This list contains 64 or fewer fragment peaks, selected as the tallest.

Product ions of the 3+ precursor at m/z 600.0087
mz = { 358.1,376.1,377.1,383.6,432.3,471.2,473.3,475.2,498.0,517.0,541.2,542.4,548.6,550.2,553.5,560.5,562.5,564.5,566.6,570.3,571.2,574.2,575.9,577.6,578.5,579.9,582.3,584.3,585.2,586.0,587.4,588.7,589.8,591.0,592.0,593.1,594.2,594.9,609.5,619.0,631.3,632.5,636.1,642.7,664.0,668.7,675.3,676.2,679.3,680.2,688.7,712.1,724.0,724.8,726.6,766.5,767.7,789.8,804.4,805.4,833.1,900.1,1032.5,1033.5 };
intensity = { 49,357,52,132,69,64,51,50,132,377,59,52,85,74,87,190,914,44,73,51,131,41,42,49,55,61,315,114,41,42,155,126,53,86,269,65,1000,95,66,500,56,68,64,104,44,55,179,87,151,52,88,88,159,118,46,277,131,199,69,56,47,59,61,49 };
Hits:
1. [TMT6plex]-LQAHSPMELWK[TMT6plex] (confidence 99%)
PTMs: a TMT 6/10/11-plex tag on the N-terminus and a TMT 6/10/11-plex tag on K11; Elemental formula: C77[13C]8H134N18[15N]2O20S; Calculated mass: 1797.0013 Da; Precursor error: +1.6 ppm; Matched intensity: 57%; Bonds covered: 8 of 10; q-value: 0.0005; Protein's organism: Mus musculus; Precursor neutral mass: 1797.004 Da
Peak identities: y1 = 376.1 | y3 = 675.3 | y4 = 804.4 | y6 = 1032.5 | y6++ = 517.0 | y7++ = 560.5 | b2 = 471.2 | b4 = 679.3 | b5 = 766.5 | b5++ = 383.6 | b6++ = 432.3 | b7++ = 498.0 | b9++ = 619.0 | b10++ = 712.1 | b8-H2O++ = 553.5 | b8++ or y2 = 562.5 | prec-H2O+++ = 594.2 | y1 iso1 = 377.1 | y3 iso1 = 676.2 | b4 iso1 = 680.2 | y6 iso1 = 1033.5

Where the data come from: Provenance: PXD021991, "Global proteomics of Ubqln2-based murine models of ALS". The study covers Homo sapiens and Mus musculus. Enzyme used for proteolysis: trypsin. The peptide ions were fragmented by CID. The fragment scans are low resolution (about ±0.5 m/z).